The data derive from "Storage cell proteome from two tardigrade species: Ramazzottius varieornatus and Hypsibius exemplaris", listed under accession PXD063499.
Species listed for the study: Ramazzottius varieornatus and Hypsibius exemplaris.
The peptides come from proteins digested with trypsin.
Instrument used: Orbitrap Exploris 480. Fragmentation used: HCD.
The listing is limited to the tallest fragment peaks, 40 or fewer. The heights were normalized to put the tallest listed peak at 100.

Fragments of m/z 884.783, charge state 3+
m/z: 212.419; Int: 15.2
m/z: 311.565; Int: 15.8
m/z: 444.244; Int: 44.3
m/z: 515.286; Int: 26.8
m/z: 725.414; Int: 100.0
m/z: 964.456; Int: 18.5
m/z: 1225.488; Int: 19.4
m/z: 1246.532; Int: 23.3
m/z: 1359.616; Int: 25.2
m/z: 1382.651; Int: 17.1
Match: DKPSEDAGMESVIIIDNIPIAPAEK [toss-up]
Measured neutral mass: 2651.327 Da
Peak identities:
ion	m/z
y4	444.244
y5	515.286
y7	725.414
b12	1246.532
b13	1359.616
b18 2+	964.456